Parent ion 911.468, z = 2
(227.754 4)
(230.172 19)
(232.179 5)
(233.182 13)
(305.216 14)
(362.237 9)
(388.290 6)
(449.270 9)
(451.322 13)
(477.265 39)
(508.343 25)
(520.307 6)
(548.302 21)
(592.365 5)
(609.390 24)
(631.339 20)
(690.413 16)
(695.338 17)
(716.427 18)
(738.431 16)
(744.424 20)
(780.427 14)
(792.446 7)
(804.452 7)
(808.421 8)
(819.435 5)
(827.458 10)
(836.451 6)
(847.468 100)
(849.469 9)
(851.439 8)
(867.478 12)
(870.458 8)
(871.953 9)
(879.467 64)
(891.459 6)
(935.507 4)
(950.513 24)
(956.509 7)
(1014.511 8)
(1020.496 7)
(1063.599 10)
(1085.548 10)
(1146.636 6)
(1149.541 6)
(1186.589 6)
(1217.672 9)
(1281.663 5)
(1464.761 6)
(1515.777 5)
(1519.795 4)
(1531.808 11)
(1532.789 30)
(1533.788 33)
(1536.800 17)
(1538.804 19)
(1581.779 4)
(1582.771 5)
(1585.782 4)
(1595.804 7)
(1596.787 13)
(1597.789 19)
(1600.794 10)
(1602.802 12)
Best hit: [TMTpro]-GDAM[Oxidation]IM[Oxidation]EETGK[TMTpro] (99%)
Calculated monoisotopic mass: 1820.9145 Da | Share of listed intensity explained: 45% | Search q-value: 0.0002 | Protein match: Proliferation-associated protein 2G4 (PA2G4, Q9UQ80) | Organism: Homo sapiens | Measured neutral mass: 1820.921 Da | Order not fixed by the main ion series: none
Annotated peaks: 451.322 y1, 508.343 y2, 609.390 y3, 738.431 y4, 867.478 y5, 1014.511 y6, 362.237 b1, 477.265 b2, 548.302 b3, 695.338 b4, 808.421 b5, 592.365 y3-17, 849.469 y5-18, 950.513 y6-64, 1063.599 y7-64, 631.339 b4-64, 744.424 b5-64, 891.459 b6-64, 1020.496 b7-64, 1149.541 b8-64, 449.270 a2, 520.307 a3, 780.427 a5, 879.467 precursor-64(2+), 305.216 cleaved tag

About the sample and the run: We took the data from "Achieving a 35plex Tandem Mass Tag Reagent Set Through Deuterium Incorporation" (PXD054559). Source species: Homo sapiens. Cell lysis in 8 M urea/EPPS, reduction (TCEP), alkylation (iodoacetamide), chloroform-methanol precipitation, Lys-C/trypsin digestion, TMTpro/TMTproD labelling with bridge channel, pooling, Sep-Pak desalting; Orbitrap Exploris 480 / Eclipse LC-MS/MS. Conditions of this sample: material: cells. Enzyme: trypsin. How were the ions fragmented? By HCD.